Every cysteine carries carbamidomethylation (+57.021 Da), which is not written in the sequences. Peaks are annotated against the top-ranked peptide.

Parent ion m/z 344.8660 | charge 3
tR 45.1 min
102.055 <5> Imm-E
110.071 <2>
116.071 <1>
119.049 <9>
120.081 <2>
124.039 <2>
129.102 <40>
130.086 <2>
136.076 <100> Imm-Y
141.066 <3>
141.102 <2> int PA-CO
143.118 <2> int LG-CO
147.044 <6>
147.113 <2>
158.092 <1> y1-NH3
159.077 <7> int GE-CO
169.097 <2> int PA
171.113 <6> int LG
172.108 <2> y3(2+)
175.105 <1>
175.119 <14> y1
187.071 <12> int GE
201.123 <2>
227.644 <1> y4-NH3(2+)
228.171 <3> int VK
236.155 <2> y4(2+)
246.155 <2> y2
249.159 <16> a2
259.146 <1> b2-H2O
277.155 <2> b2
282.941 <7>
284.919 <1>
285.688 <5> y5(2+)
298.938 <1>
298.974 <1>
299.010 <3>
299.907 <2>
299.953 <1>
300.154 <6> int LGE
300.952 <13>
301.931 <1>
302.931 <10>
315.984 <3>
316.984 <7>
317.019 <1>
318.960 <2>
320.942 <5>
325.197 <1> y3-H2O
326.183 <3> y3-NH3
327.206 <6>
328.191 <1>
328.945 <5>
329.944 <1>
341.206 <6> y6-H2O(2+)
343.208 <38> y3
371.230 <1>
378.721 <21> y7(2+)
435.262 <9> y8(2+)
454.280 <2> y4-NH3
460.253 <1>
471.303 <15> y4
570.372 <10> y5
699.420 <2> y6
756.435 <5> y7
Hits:
- YLGEVKPAR, probability 0.99
Modified residues: none
Chemical formula: C47H77N13O13
Calculated mass: 1031.5764 Da
Explained intensity: 67%
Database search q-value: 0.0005
Neutral mass: 1031.576 Da
Order not fixed by the main ion series: none

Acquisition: Proteolytic enzyme: trypsin. Instrument: Q Exactive HF, HCD.